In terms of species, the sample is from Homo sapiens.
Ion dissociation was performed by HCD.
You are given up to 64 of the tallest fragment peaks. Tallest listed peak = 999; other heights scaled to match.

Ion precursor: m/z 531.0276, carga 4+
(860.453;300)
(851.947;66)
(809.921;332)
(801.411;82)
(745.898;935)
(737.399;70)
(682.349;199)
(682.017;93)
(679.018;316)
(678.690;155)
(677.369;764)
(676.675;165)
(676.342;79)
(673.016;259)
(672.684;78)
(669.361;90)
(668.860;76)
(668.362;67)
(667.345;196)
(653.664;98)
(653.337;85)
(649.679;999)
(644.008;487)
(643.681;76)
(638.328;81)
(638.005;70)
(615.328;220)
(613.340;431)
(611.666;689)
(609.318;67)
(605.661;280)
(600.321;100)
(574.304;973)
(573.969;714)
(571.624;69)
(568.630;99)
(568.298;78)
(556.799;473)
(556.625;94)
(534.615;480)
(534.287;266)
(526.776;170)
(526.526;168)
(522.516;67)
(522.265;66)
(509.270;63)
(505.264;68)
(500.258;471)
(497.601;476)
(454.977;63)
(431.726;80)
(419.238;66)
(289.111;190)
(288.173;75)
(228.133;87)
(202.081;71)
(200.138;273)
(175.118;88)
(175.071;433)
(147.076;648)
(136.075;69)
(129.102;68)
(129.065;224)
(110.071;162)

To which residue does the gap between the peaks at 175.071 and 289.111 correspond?
The two peaks differ by 114.040; this matches asparagine (N), residue mass 114.043.

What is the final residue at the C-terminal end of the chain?
Residue: arginine (R).

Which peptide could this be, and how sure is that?
SSNLTQHQLLHTGERPFR
Conf.: high

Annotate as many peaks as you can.
175.118 y1
419.238 y3
288.173 y4²⁺
431.726 y7²⁺
500.258 y8²⁺
556.799 y9²⁺
613.340 y10²⁺
677.369 y11²⁺
745.898 y12²⁺
497.601 y12³⁺
809.921 y13²⁺
860.453 y14²⁺
573.969 y14³⁺
611.666 y15³⁺
649.679 y16³⁺
678.690 y17³⁺
509.270 y17⁴⁺
175.071 b2
289.111 b3
668.362 y11-H2O²⁺
668.860 y11-NH3²⁺
801.411 y13-NH3²⁺
147.076 a2
526.526 precursor-H2O⁴⁺
526.776 precursor-NH3⁴⁺
200.138 int(NL-CO)
202.081 int(SN)
228.133 int(NL)
110.071 H immonium
574.304 y14³⁺ 13C
669.361 y11-NH3²⁺ 13C
679.018 y17³⁺ 13C